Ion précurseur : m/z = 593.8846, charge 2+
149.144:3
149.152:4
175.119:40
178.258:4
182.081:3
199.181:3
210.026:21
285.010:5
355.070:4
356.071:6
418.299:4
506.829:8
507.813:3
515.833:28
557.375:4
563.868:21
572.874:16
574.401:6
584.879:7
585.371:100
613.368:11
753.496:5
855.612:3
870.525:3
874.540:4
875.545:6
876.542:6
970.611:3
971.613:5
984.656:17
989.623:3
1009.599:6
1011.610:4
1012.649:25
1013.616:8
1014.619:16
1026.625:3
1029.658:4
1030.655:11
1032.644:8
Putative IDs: {"[+304.2071]-IRPVIER": "40%"}
Measured neutral mass: 1185.755 Da
Interpreted peaks:
149.144:3 [unknown]
149.152:4 [unknown]
175.119:40 [y1]
178.258:4 [unknown]
182.081:3 [unknown]
199.181:3 [unknown]
210.026:21 [unknown]
285.010:5 [unknown]
355.070:4 [unknown]
356.071:6 [unknown]
418.299:4 [b1]
506.829:8 [b6^2+]
507.813:3 [unknown]
515.833:28 [unknown]
557.375:4 [b2-NH3]
563.868:21 [unknown]
572.874:16 [unknown]
574.401:6 [b2]
584.879:7 [p-H2O^2+]
585.371:100 [p-NH3^2+]
613.368:11 [y5]
753.496:5 [b4-NH3]
855.612:3 [unknown]
870.525:3 [unknown]
874.540:4 [unknown]
875.545:6 [unknown]
876.542:6 [unknown]
970.611:3 [unknown]
971.613:5 [unknown]
984.656:17 [a6]
989.623:3 [unknown]
1009.599:6 [unknown]
1011.610:4 [unknown]
1012.649:25 [b6]
1013.616:8 [unknown]
1014.619:16 [unknown]
1026.625:3 [unknown]
1029.658:4 [unknown]
1030.655:11 [unknown]
1032.644:8 [unknown]

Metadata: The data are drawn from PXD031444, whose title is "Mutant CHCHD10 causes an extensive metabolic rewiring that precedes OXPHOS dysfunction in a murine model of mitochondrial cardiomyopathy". Source organism: Mus musculus. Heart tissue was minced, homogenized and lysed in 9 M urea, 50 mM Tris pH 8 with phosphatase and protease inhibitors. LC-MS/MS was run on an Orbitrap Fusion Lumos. Sample conditions: material: heart. Digestion: trypsin. The mass spectrometer used was Orbitrap Fusion Lumos, with HCD as the fragmentation method.